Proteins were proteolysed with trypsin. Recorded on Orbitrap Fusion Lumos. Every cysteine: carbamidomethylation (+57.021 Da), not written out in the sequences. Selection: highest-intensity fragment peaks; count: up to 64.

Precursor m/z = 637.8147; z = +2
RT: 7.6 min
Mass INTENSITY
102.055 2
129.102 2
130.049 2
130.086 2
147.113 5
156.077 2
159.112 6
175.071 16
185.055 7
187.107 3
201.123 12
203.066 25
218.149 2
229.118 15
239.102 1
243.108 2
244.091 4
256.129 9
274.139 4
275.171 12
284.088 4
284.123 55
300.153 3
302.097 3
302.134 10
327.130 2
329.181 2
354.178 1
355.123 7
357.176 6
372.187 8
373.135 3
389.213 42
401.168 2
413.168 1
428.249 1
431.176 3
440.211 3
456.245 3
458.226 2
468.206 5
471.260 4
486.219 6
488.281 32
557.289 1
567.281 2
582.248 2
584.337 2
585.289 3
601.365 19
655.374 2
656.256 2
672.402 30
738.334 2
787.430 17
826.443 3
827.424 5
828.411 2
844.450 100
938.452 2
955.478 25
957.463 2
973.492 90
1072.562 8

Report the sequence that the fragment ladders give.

The neutral mass of the precursor (m/z 637.8147, 2+) is 1273.615 Da.

y series, C-terminal end first, starting from the mass of water plus a proton (19.018):
y1 147.113: +128.095 = K
y2 218.149: +71.036 = A
y3 275.171: +57.022 = G
y4 389.213: +114.042 = N
y5 488.281: +99.068 = V
y6 601.365: +113.084 = L/I
y7 672.402: +71.037 = A
y8 787.430: +115.028 = D
y9 844.450: +57.020 = G
y10 973.492: +129.042 = E
y11 1072.562: +99.070 = V
Difference between MH+ and the last y ion: 202.06 = possibly A + M, or D + S

From the N-terminus, the b series, with one proton (1.007) as its origin:
b2 203.066: +202.059 = possibly A + M, or D + S
b3 302.134: +99.068 = V
b4 431.176: +129.042 = E

So far the sequence reads [202.059]VEGDALVNGAK, with masses in place of the unread parts. Read L as L or I.

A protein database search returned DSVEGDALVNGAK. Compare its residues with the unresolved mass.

The gap of 202.059 is DS, calculated 202.059.
Peptide mass: 1273.615 Da (calculated).

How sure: 99%
Matched peaks: imm(E) = 102.055; y1-H2O = 129.102; y1-NH3 = 130.086; y1 = 147.113; internal-SV-CO = 159.112; a2 = 175.071; b2-H2O = 185.055; internal-SV = 187.107; y2-NH3 = 201.123; b2 = 203.066; y2 = 218.149; internal-VE = 229.118; internal-NGA = 243.108; internal-GDA = 244.091; a3 = 274.139; y3 = 275.171; internal-EGD-H2O = 284.088; b3-H2O = 284.123; internal-DAL = 300.153; internal-EGD = 302.097; b3 = 302.134; internal-GDAL = 357.176; y4-NH3 = 372.187; internal-EGDA = 373.135; y4 = 389.213; internal-VEGD = 401.168; b4-H2O = 413.168; b4 = 431.176; y5-NH3 = 471.260; y5 = 488.281; y6-NH3 = 584.337; y6 = 601.365; y7-NH3 = 655.374; b7-H2O = 656.256; y7 = 672.402; y8 = 787.430; y9-H2O = 826.443; y9-NH3 = 827.424; y9 = 844.450; y10-H2O = 955.478; y10 = 973.492; y11 = 1072.562